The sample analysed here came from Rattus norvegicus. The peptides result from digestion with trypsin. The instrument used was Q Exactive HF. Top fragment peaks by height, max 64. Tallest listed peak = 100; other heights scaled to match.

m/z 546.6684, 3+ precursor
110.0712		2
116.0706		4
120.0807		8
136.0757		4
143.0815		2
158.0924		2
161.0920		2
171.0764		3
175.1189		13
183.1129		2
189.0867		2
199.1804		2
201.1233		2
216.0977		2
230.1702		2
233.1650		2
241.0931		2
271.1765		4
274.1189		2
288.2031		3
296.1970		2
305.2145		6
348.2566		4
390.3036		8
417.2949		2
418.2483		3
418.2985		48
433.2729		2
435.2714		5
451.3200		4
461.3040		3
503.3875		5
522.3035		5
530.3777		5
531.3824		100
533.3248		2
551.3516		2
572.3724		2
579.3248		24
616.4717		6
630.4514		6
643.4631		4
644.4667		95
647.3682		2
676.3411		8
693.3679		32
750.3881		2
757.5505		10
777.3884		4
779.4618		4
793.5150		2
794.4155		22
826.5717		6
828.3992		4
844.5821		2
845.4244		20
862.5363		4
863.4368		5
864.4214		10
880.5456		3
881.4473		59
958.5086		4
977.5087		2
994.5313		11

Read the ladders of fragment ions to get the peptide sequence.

The precursor, m/z 546.6684 with charge state 3+, has neutral mass 1636.983 Da.

Here is the y series, read from the C-terminus and starting from water plus a proton (19.018):
y1 175.1189: +156.1011 = R
y2 288.2031: +113.0842 = L/I
y3 435.2714: +147.0683 = F
y4 522.3035: +87.0321 = S
y5 579.3248: +57.0213 = G
y6 693.3679: +114.0431 = N
y7 794.4155: +101.0476 = T
y8 881.4473: +87.0318 = S
y9 994.5313: +113.0840 = L/I
Beyond the last y ion, up to the whole peptide (MH+): 643.46 = an unresolved gap

b series read N-terminus first; origin at a proton (1.007):
b1 418.2985: +417.2912 = L/I with the terminal +304.21
b2 531.3824: +113.0839 = L/I
b3 644.4667: +113.0843 = L/I
b4 757.5505: +113.0838 = L/I
b5 844.5821: +87.0316 = S

We match the spectrum to (tmtpro)-LILISTNGSFIR, calculated mass 1636.984 Da. Caveat: nothing in these steps tells L from I.

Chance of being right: 0.99
Peak assignments: 120.0807: imm(F) | 158.0924: y1-NH3+ | 161.0920: internal ST-CO | 171.0764: internal ST-H2O | 175.1189: y1+ | 183.1129: internal IS-H2O | 189.0867: internal ST | 201.1233: internal IS | 216.0977: internal TN | 271.1765: y2-NH3+ | 288.2031: y2+ | 305.2145: cleaved tag | 390.3036: a1+ | 418.2483: y3-NH3+ | 418.2985: b1+ | 435.2714: y3+ | 503.3875: a2+ | 522.3035: y4+ | 531.3824: b2+ | 579.3248: y5+ | 616.4717: a3+ | 644.4667: b3+ | 676.3411: y6-NH3+ | 693.3679: y6+ | 757.5505: b4+ | 777.3884: y7-NH3+ | 794.4155: y7+ | 826.5717: b5-H2O+ | 844.5821: b5+ | 863.4368: y8-H2O+ | 864.4214: y8-NH3+ | 881.4473: y8+ | 977.5087: y9-NH3+ | 994.5313: y9+